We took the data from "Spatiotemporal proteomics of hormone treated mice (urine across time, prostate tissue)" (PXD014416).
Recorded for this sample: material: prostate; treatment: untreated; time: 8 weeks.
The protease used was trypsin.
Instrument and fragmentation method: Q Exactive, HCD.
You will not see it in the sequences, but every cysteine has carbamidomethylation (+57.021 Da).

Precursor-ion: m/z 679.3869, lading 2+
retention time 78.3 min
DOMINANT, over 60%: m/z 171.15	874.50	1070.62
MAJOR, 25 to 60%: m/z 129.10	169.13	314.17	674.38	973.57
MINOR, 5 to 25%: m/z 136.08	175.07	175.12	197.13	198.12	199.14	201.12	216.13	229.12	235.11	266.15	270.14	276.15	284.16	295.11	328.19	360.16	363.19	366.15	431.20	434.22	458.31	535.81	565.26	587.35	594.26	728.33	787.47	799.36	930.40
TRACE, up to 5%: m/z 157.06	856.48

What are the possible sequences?
  SSLPVSLSEGLLR - 0.99

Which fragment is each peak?
b2-H2O (157.06), PV-CO internal (169.13), b2 (175.07), y1 (175.12), PV internal (197.13), SL internal (201.12), PVS-H2O internal (266.15), b3-H2O (270.14), PVS internal (284.16), y4 (458.31), y10++ (535.81), y5 (587.35), y6 (674.38), y7 (787.47), y8-H2O (856.48), y8 (874.50), y9 (973.57), y10 (1070.62)

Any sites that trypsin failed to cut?
Missed cleavages: none.